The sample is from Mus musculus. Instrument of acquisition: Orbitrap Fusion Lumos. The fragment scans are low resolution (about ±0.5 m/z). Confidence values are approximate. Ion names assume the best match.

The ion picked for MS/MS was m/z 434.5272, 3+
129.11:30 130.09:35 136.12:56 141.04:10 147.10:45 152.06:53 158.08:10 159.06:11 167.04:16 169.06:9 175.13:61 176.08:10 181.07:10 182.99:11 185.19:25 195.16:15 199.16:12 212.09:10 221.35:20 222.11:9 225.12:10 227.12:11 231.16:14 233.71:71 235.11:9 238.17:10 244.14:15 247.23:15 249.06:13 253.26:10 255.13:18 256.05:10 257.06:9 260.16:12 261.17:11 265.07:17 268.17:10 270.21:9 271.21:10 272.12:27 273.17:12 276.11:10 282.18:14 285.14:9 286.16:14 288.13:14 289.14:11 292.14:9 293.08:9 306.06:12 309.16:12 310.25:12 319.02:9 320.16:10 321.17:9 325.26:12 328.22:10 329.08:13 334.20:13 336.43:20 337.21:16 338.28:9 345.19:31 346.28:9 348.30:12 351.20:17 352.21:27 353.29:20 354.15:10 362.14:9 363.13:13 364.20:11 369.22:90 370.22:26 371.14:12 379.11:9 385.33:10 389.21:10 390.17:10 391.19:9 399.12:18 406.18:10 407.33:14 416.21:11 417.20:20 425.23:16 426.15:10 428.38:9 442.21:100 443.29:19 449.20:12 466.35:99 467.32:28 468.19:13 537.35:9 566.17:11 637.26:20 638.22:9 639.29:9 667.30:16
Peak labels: 175.13 y1+ +R, 272.12 y2+ +P, 369.22 y3+ +P, 466.35 y4+ +P, 233.71 y4++, 537.35 y5+ +A, 637.26 b5+, 238.17 b3-H3PO4+, 159.06 immonium W, 370.22 y3+ M+1, 638.22 b5+ M+1
Proposed sequence: APS[Phospho]WDAGAPPPR
Confidence in the match: confident